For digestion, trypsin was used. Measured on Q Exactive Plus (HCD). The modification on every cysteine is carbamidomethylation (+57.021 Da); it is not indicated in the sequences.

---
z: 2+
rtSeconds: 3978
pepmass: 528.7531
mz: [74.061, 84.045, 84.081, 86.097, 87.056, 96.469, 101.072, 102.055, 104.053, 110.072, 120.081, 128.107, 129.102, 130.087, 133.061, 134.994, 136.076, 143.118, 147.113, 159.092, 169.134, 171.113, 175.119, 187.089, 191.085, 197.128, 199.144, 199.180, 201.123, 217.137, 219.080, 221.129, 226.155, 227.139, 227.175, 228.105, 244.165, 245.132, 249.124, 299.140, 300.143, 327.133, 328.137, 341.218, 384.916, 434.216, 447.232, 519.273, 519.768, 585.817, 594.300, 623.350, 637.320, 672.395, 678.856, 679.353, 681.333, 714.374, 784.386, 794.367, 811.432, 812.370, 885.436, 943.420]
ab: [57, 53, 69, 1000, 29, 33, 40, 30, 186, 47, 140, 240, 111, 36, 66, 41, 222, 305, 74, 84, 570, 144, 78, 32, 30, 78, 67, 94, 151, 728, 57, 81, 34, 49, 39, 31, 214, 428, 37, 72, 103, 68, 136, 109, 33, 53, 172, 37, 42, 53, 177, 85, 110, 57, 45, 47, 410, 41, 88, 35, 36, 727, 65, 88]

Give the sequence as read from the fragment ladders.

Since the precursor at m/z 528.7531 has charge 2+, its neutral mass is 1055.492 Da.

y-ion ladder, read starting at the C-terminus, from H2O plus a proton (19.018):
y1 175.119: +156.101 = R
y? 447.232: +272.113 = a gap of unknown composition
y? 594.300: +147.068 = F
y? 681.333: +87.033 = S
y? 812.370: +131.037 = M
y? 943.420: +131.050 = M
From the last y ion to the intact peptide (MH+): 113.08 = L/I

That gives LMMSF[272.113 Da]R; these steps do not settle the rest. L is written for L/I.

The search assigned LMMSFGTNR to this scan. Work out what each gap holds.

272.113: GTN, 272.112 by calculation
Total: 1055.489 Da calculated, 1055.492 Da from the precursor.

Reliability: firm, 99%
Fragment ions: 175.12 y1; 447.23 y4; 594.30 y5; 681.33 y6; 812.37 y7; 943.42 y8; 245.13 b2; 794.37 y7-18; 217.14 a2; 191.09 MS-28 internal; 219.08 MS internal; 74.06 immonium T; 86.10 immonium L/I; 87.06 immonium N; 104.05 immonium M; 120.08 immonium F